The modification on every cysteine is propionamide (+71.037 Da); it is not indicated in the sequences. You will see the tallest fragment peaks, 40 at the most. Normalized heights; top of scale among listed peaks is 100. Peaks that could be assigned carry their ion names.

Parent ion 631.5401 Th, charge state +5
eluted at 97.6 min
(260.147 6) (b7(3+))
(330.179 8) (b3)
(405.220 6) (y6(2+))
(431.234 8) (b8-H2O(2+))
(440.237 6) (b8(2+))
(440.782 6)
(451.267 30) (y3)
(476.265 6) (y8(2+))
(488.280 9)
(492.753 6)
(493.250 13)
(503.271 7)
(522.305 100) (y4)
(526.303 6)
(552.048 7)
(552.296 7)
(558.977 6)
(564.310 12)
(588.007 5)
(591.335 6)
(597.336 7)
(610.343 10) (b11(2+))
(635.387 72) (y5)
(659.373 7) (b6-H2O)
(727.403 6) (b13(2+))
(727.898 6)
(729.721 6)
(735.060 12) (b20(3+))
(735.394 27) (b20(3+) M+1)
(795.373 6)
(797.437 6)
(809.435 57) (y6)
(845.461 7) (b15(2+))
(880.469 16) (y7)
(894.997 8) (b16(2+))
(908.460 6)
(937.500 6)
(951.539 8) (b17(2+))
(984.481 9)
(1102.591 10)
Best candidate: NSKPIHTTILNPHVHVIGEDAACIAYIR (prob. 99%)
Molecular formula: C140H225N41O40S; Calculated mass: 3152.6553 Da; Mass error: +2.8 ppm; Explained intensity: 73%; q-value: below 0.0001

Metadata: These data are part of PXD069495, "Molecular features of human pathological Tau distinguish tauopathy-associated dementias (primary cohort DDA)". The analysed material came from Homo sapiens. Experimental condition: material: cerebral cortex; clinical group: chronic traumatic encephalopathy; extract: sarkosyl-insoluble fraction. Digested with trypsin. The experiment used timsTOF Pro as its mass spectrometer.